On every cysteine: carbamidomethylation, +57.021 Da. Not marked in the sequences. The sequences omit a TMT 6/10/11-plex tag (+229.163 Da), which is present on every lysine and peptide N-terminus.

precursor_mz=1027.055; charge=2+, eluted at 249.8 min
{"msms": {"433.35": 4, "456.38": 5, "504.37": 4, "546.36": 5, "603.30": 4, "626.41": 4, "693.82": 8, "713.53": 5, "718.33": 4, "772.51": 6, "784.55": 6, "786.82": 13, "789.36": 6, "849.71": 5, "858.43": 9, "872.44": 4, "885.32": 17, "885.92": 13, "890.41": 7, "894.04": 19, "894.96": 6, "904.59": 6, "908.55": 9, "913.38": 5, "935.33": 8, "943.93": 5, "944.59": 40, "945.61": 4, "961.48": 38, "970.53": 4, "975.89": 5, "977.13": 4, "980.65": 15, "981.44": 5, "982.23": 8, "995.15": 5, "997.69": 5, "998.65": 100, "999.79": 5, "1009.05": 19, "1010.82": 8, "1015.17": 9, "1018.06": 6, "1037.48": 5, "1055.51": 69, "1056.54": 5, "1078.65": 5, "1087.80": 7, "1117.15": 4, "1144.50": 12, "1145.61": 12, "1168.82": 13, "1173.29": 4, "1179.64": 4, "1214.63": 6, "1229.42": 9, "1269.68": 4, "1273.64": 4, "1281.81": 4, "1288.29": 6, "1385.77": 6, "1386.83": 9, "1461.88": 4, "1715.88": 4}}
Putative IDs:
- LIGLSATLPNYEDVATF	very likely
Modifications: only the fixed ones | Elemental formula: C92[13C]4H150N19[15N]O29 | Matched intensity: 40% | Cleavages seen: 7 of 16 | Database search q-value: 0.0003 | Measured neutral mass: 2052.095 Da | Peptide ends: one end was not made by the enzyme
Labelled peaks: b8 (998.65), y9 (1055.51), b7 (885.32), b8-H2O (980.65), y10 (1168.82), b6 (784.55), prec-H2O++ (1018.06), y9-H2O (1037.48), y9 isotope (1056.54), b5 (713.53), b8 isotope (999.79), b2 (456.38), y11 (1269.68), b14 (1715.88), b4 (626.41)

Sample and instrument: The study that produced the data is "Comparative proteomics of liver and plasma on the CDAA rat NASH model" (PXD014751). The sample analysed here came from Rattus norvegicus. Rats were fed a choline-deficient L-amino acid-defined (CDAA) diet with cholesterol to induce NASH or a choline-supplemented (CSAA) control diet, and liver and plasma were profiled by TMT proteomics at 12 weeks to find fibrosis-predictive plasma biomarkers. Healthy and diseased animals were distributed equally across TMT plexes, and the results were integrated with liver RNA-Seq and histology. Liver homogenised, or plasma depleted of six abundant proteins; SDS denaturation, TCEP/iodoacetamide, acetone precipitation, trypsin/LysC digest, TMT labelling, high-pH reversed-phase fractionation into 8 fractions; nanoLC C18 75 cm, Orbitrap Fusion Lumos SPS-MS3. The sample: strain: Han Wistar (RjHan:WI); time: 12 weeks on diet; diet: CDAA and CSAA animals mixed in one TMT plex. Digestion was done with trypsin. Acquisition: CID on Orbitrap Fusion Lumos. Fragments were measured at unit resolution, so match them within 0.5 m/z.